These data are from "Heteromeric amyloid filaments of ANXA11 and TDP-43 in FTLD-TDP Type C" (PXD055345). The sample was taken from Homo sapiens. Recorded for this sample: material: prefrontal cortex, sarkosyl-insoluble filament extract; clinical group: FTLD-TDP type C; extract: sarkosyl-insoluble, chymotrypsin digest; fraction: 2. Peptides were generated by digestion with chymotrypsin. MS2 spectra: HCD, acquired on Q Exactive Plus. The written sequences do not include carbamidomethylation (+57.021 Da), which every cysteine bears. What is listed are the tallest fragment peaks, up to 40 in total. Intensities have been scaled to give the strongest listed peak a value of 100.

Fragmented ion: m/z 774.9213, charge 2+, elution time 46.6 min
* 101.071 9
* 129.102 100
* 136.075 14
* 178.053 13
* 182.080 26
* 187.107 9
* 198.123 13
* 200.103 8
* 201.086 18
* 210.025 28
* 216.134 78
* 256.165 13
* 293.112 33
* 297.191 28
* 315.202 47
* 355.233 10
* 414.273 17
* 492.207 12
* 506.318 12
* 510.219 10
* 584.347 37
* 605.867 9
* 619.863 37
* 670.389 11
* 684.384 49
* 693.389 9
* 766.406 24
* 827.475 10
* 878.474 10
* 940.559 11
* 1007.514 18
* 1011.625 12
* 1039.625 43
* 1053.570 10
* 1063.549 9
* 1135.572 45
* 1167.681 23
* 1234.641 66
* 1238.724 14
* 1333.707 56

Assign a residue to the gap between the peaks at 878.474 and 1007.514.
The spacing of 129.040 matches glutamate (E), whose residue mass is 129.043.

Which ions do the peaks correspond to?
182.080	y(1) +Y
510.219	y(4) +QAE
878.474	y(7) +RLV
1007.514	y(8) +E
1135.572	y(9) +Q
1234.641	y(10) +V
1333.707	y(11) +V
216.134	b(2) +SK
315.202	b(3) +V
414.273	b(4) +V
827.475	b(7) +QER
940.559	b(8) +L
1039.625	b(9) +V
1167.681	b(10) +Q
584.347	b(10)^2
1238.724	b(11) +A
619.863	b(11)^2
684.384	b(12)^2 +E
293.112	y(2)-H2O
492.207	y(4)-H2O
198.123	b(2)-H2O
297.191	b(3)-H2O
1011.625	a(9)
766.406	p-NH3^2
200.103	int QA
201.086	int AE
101.071	immonium Q
136.075	immonium Y

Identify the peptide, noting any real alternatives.
SKVVQERLVQAEY (confident, 99%)

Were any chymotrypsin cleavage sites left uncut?
1 skipped, after L8.